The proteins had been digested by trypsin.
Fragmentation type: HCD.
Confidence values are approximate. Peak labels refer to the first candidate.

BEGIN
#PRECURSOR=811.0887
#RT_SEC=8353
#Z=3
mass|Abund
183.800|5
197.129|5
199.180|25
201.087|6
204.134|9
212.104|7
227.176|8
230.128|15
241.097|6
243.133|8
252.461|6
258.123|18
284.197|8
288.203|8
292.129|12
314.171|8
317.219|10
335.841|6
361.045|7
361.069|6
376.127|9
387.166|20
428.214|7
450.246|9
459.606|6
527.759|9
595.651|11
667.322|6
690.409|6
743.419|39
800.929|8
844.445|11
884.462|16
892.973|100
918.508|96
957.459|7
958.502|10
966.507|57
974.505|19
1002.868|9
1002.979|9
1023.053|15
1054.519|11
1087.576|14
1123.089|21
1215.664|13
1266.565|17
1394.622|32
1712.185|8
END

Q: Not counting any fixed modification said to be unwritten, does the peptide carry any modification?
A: None to report.

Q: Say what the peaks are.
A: 450.25 -> y4 | 974.51 -> y9 | 743.42 -> y13^2+ | 800.93 -> y14^2+ +D | 844.45 -> y15^2+ +S | 892.97 -> y16^2+ +P | 966.51 -> y17^2+ +F | 1023.05 -> y18^2+ +L | 1087.58 -> y19^2+ +E | 1123.09 -> y20^2+ +A | 258.12 -> b2 +WA | 387.17 -> b3 +E | 884.46 -> y16-NH3^2+ | 230.13 -> a2 | 201.09 -> internal AE | 243.13 -> internal EL | 314.17 -> internal AEL | 428.21 -> internal PSDK

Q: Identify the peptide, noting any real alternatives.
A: WAELFPSDKLNRPAQVEAGFR (99%)

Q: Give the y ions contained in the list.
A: y4, y9, y13, y14, y15, y16, y17, y18, y19 and y20.

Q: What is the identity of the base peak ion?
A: That peak, m/z 892.973, is y16^2+: the last 16 residues (PSDKLNRPAQVEAGFR), charge 2+.

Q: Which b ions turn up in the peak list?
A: b2 and b3.

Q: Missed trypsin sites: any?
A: 1 in total, after K9.